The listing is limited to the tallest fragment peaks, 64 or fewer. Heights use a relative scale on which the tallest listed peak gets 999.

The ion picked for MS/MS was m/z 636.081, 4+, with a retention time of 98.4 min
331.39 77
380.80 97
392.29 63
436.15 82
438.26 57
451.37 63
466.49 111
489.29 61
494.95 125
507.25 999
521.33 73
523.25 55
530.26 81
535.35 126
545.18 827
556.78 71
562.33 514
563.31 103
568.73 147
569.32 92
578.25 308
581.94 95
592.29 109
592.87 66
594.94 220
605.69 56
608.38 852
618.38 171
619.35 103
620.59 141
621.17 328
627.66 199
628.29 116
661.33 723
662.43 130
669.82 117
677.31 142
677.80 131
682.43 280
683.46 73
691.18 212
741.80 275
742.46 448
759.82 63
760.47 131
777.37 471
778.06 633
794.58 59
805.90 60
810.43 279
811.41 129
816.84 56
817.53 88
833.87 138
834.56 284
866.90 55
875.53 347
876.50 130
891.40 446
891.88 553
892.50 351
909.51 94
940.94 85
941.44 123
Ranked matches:
#1 [+304.2071]-AADVVDLAEVAHDVQFVNFR with a sodium ion in place of a proton (+21.982 Da); the site is not settled (prob. 90%)
From protein: Uncharacterized protein (KY5_6407c, A0A291QJ05)
Position in protein: 417-436
Taxon: Streptomyces formicae
Observed mass: 2540.295 Da
Interpreted peaks:
ion	m/z
y3	436.15
y12(3+) or b7(2+)	494.95
y4	535.35
b3	562.33
b3 M+1	563.31
y9(2+)	592.29
y15(3+) or b9(2+)	594.94
y16(3+) or y10(2+)	627.66
b4	661.33
b4 M+1	662.43
y11(2+)	677.31
y5	682.43
y5 M+1	683.46
y12(2+)	741.80
b5	760.47
y13(2+)	777.37
y6	810.43
y6 M+1	811.41
b13(2+)	816.84
y14(2+)	833.87
b6	875.53
b6 M+1	876.50
y15(2+)	891.88
y7	909.51
y16(2+)	941.44

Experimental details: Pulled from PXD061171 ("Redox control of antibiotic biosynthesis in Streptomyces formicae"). Sample: Streptomyces formicae. Recorded for this sample: material: whole-cell biomass; medium: SFM agar; time: 5 days growth. The peptides come from proteins digested with trypsin. Mass spectrometer Orbitrap Eclipse, fragmentation CID. Fragment masses are of low resolution, good to about 0.5 m/z.